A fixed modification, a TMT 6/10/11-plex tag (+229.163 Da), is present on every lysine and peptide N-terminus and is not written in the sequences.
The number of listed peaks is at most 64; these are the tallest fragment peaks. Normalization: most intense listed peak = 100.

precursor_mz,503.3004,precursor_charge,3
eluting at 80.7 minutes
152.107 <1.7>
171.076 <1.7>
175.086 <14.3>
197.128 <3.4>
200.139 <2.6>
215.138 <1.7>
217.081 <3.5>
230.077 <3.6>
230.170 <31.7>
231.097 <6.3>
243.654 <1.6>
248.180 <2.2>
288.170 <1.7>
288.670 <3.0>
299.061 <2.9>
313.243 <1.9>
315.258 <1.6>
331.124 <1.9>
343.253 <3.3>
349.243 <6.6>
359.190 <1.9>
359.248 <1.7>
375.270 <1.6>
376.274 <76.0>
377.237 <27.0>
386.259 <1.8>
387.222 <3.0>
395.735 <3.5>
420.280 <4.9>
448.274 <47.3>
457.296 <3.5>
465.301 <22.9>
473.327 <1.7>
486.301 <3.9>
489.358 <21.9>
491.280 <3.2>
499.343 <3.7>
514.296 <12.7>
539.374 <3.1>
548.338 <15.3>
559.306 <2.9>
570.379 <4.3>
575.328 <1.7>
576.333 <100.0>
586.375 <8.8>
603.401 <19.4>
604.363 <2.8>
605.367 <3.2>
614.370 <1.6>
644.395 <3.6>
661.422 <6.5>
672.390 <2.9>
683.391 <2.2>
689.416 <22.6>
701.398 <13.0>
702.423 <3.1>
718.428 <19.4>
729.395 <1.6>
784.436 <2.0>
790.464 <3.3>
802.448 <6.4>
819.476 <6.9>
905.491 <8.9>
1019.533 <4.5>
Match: FAQLTDNLK
Chance of being right: 99%
PTMs: only the fixed ones
Monoisotopic mass: 1506.8812 Da
Mass error: -1.2 ppm
Explained intensity: 77%
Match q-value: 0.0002
Protein: RH23112p (JhI-26, Q8IGH1)
Position in protein: 202-210
Species: Drosophila melanogaster
Observed mass: 1506.879 Da
Order taken from the database: none
Fragment annotation: 376.27 y(1) +K; 489.36 y(2) +L; 603.40 y(3) +N; 718.43 y(4) +D; 819.48 y(5) +T; 377.24 b(1) +F; 448.27 b(2) +A; 576.33 b(3) +Q; 689.42 b(4) +L; 790.46 b(5) +T; 905.49 b(6) +D; 1019.53 b(7) +N; 359.25 y(1)-NH3; 586.38 y(3)-NH3; 701.40 y(4)-NH3; 802.45 y(5)-NH3; 559.31 b(3)-NH3; 672.39 b(4)-NH3; 349.24 a(1); 420.28 a(2); 548.34 a(3); 661.42 a(4); 197.13 internal LT-H2O; 215.14 internal LT; 217.08 internal TD; 230.08 internal DN; 331.12 internal TDN; 230.17 intact tag

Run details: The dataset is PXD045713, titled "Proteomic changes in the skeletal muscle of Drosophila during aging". The sample was taken from Drosophila melanogaster. Sample details: run type: fraction series; strain: w1118; material: thorax (skeletal muscle), male; mixed conditions: age 1 week and 8 weeks; fraction: 5. The protease here was trypsin. The spectra come from Orbitrap Fusion, and fragmentation was by HCD.